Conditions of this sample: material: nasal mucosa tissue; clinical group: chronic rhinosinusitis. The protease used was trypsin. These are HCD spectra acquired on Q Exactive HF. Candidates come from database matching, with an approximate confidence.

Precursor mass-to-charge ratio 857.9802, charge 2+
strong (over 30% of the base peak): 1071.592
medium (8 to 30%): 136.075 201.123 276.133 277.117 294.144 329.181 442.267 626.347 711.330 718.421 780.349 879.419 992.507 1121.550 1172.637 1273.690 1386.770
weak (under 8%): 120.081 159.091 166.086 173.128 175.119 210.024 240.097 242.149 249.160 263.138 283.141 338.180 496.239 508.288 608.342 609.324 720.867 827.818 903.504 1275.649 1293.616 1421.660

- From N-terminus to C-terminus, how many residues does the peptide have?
  Residues: 16.

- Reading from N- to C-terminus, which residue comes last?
  Arginine, R.

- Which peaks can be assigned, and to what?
  175.119 = y1 +R | 338.180 = y2 +Y | 508.288 = y4 +GL | 718.421 = y6 +PI | 903.504 = y8 +NA | 1071.592 = y10 +PA | 1172.637 = y11 +T | 1273.690 = y12 +T | 1386.770 = y13 +L | 201.123 = b2 +SL | 329.181 = b3 +Q | 442.267 = b4 +L | 626.347 = b6-H2O | 173.128 = a2 | 242.149 = int(LQ) | 283.141 = int(PAN) | 136.075 = Y immonium

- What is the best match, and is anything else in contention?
  SLQLTTPANAPIGLYR (prob. 99%)

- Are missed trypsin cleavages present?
  None.

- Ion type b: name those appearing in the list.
  b2, b3 and b4.